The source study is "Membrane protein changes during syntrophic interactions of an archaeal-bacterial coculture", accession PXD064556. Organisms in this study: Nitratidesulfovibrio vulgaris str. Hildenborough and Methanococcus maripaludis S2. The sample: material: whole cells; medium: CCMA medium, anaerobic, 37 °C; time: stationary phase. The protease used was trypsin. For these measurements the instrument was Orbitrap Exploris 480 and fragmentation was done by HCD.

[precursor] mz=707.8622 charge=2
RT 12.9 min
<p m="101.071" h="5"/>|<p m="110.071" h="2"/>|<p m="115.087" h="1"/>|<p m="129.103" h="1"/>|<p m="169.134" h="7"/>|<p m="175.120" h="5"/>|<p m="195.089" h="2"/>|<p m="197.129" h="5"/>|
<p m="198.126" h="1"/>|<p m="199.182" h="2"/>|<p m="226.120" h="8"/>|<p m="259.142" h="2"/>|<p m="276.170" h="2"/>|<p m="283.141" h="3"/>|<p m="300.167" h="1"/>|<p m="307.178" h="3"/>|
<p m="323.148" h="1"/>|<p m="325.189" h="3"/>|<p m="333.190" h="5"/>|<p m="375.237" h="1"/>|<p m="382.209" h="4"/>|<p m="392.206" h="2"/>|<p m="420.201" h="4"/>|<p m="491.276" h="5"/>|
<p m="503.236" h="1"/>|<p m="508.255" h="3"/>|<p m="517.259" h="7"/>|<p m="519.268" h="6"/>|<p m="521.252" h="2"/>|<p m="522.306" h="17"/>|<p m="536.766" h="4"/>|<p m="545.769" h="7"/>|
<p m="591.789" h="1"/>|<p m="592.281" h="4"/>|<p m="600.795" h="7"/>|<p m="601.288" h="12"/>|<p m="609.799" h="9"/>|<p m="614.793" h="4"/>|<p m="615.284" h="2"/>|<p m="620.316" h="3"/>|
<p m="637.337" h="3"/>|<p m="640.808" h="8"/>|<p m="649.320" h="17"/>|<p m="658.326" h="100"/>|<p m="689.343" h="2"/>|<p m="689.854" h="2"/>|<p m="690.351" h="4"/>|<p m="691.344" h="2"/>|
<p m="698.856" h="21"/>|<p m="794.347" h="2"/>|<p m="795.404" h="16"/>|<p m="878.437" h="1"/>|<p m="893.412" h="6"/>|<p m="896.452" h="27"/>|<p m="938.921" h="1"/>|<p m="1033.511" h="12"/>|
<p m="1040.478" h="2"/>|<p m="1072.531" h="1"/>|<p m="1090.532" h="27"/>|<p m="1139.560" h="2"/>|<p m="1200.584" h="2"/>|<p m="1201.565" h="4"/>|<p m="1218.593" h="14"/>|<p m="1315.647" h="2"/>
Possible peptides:
1) VPQGHTSADFVTR | very strong, 99%
Calculated mass: 1413.7001 Da | Precursor error: +6.9 ppm | Protein: LL-diaminopimelate aminotransferase (dapL, Q72BI1) | Taxon: Nitratidesulfovibrio vulgaris | Residues whose order the peaks leave open: S7-A8
Marked peaks: 101.071 = immonium Q | 110.071 = immonium H | 169.134 = a2 | 175.120 = y1 | 195.089 = internal GH | 197.129 = b2 | 198.126 = internal PQ-CO | 226.120 = internal PQ | 259.142 = y2-NH3 | 276.170 = y2 | 283.141 = internal PQG | 307.178 = b3-H2O | 323.148 = internal QGH | 325.189 = b3 | 375.237 = y3 | 382.209 = b4 | 420.201 = internal PQGH | 491.276 = a5 | 508.255 = y9-H2O++ | 517.259 = y9++ | 519.268 = b5 | 521.252 = internal PQGHT | 522.306 = y4 | 536.766 = y10-H2O++ | 545.769 = y10++ | 600.795 = y11-H2O++ | 601.288 = y11-NH3++ | 609.799 = y11++ | 620.316 = b6 | 637.337 = y5 | 649.320 = y12-H2O++ | 658.326 = y12++ | 689.343 = b7-H2O | 691.344 = y6-NH3 | 698.856 = p-H2O++ | 795.404 = y7 | 878.437 = y8-H2O | 893.412 = b9 | 896.452 = y8 | 1033.511 = y9 | 1040.478 = b10 | 1072.531 = y10-H2O | 1090.532 = y10 | 1139.560 = b11 | 1200.584 = y11-H2O | 1201.565 = y11-NH3 | 1218.593 = y11 | 1315.647 = y12